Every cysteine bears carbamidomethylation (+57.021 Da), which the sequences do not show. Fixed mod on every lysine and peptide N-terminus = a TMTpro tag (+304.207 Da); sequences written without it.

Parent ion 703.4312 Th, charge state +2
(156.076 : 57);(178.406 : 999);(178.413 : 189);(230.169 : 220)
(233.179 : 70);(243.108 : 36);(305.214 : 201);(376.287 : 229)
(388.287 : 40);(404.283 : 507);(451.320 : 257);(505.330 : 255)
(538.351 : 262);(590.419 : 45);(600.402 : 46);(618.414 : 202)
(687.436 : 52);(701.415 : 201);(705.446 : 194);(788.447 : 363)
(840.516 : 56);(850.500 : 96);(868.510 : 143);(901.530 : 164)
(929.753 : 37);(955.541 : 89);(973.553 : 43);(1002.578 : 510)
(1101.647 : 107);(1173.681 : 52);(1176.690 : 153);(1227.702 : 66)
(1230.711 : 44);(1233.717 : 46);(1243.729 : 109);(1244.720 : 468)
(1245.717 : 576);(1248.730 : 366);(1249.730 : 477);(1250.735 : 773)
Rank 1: VTLSYSK 99%
Modified residues: only the fixed ones | Elemental formula: C52[13C]14H110N10[15N]4O18 | Backbone bonds with an ion: 6 of 6 | From protein: WASH complex subunit 2C (WASHC2C, Q9Y4E1) | Position in protein: 517-523 | Taxon: Homo sapiens | Observed mass: 1404.848 Da | Order not fixed by the main ion series: none
Explained peaks: 451.320 (y1), 538.351 (y2), 701.415 (y3), 788.447 (y4), 901.530 (y5), 1002.578 (y6), 404.283 (b1), 505.330 (b2), 618.414 (b3), 705.446 (b4), 868.510 (b5), 955.541 (b6), 600.402 (b3-H2O), 687.436 (b4-H2O), 850.500 (b5-H2O), 376.287 (a1), 590.419 (a3), 840.516 (a5), 305.214 (tag ion)

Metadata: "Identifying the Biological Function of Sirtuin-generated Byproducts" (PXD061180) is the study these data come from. The sample was obtained from Homo sapiens. Sample details: strain: HCT116; material: cell lysate; extract: soluble fraction after 48-58 °C heat gradient; multiplexed treatments: water control, O-acetyl-ADP-ribose, ADP-ribose, nicotinamide, NAD, AMP (1 mM each). The protein sample was treated with trypsin for digestion. Instrument used: Orbitrap Fusion Lumos. Fragmentation used: HCD.